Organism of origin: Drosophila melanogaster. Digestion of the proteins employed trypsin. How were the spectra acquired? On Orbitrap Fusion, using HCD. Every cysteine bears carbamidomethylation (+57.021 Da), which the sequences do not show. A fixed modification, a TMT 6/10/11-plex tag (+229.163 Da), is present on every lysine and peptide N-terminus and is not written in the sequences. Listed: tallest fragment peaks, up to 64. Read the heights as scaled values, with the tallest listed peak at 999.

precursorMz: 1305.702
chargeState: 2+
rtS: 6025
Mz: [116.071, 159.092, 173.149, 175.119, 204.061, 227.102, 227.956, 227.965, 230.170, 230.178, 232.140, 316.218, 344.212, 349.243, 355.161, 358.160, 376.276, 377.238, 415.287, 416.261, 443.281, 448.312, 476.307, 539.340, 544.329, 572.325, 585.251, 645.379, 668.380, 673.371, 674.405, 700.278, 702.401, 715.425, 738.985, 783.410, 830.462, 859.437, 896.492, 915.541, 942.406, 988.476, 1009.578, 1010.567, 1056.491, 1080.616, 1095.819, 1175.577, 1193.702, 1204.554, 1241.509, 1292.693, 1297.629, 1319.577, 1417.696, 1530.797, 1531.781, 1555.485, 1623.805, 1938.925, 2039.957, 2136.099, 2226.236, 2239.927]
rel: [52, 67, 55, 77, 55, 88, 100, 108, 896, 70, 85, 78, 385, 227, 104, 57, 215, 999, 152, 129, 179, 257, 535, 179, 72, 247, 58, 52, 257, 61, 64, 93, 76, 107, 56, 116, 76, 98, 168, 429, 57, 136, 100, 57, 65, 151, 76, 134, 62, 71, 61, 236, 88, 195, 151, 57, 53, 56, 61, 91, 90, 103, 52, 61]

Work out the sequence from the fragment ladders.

Precursor m/z 1305.702 at 2+ works out to 2609.389 Da neutral mass.

From the C-terminus, the y series, with water plus one proton (19.018) as its origin:
y1 376.276: +357.258 = K(+229.16)
y2 539.340: +163.064 = Y
y3 668.380: +129.040 = E
y4 783.410: +115.030 = D
y5 896.492: +113.082 = L/I
y6 1009.578: +113.086 = L/I
y7 1080.616: +71.038 = A
y8 1193.702: +113.086 = L/I
MH+ - last y ion: 1416.69 = a gap, not read here

b series, N-terminal end first, starting from the mass of a proton (1.007):
b1 377.238: +376.231 = F with the terminal +229.16
b2 476.307: +99.069 = V
b4 702.401: +226.094 = a gap (could be E + P, in either order)
b5 830.462: +128.061 = Q
b 1175.577: +345.115 = a gap, not read here
b 1417.696: +242.119 = a gap (could be E + L/I, or N + Q, in either order)
b 1530.797: +113.101 = L/I

That gives FV<gap 226.094>Q<gap 345.115><gap 242.119>LALLDEYK; these steps do not settle the rest. L = Leu or Ile.

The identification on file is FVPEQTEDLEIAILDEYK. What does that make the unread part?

The gap of 226.094 is PE, calculated 226.095.
The gap of 345.115 is TED, calculated 345.117.
The gap of 242.119 is LE, calculated 242.127.
The whole peptide comes to 2609.388 Da, against 2609.389 measured.

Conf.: 99%
Matched peaks: tag ion 230.170, a1 349.243, int(PEQ) 355.161, int(EDL) 358.160, y1 376.276, b1 377.238, a2 448.312, b2 476.307, y2 539.340, int(PEQTE) 585.251, y3 668.380, a4 674.405, int(PEQTED) 700.278, b4 702.401, y4 783.410, b5 830.462, y5 896.492, y6 1009.578, y7 1080.616, b8 1175.577, y8 1193.702, b10 1417.696, b11 1530.797